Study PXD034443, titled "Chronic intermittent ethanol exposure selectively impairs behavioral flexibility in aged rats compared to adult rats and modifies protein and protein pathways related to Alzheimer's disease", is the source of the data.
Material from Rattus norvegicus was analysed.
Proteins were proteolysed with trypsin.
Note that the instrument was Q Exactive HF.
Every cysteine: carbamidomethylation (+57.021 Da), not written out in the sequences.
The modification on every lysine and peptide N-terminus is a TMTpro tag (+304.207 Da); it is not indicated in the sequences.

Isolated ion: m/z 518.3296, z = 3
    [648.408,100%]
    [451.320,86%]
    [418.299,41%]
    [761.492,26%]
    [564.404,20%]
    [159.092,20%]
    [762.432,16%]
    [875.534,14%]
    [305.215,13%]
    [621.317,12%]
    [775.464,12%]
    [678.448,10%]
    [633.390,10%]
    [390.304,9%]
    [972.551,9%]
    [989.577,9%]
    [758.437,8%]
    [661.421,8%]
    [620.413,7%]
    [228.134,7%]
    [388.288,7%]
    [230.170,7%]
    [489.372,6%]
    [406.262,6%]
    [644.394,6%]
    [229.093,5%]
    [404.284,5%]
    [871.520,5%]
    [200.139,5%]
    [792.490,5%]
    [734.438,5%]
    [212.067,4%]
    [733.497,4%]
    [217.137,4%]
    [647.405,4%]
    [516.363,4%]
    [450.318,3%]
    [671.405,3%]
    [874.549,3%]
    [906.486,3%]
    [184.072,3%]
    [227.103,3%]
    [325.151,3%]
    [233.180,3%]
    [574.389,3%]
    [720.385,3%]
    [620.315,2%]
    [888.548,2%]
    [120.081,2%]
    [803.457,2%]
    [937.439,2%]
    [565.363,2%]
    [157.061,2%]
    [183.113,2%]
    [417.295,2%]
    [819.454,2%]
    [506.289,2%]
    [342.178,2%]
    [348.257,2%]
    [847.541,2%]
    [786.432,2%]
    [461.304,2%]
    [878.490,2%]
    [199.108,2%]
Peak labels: 451.320 y1 +K, 564.404 y2 +L, 678.448 y3 +N, 792.490 y4 +N, 418.299 b1 +L, 648.408 b3 +VM, 761.492 b4 +L, 875.534 b5 +N, 989.577 b6 +N, 661.421 y3-NH3, 775.464 y4-NH3, 888.548 y5-NH3, 972.551 b6-NH3, 390.304 a1, 489.372 a2, 620.413 a3, 733.497 a4, 847.541 a5, 200.139 LN-CO internal, 228.134 LN internal, 229.093 NN internal, 342.178 LNN internal, 305.215 intact tag
Call: LVMLNNLK, probability 0.99
Modified residues: only the fixed ones
Formula: C58[13C]14H127N13[15N]4O17S
Mass error: +0.1 ppm
Backbone bonds with an ion: 6 of 7
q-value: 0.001
From protein: Volume-regulated anion channel subunit LRRC8C (Lrrc8c, Q498T9)
Position in protein: 579-586
Neutral mass: 1551.967 Da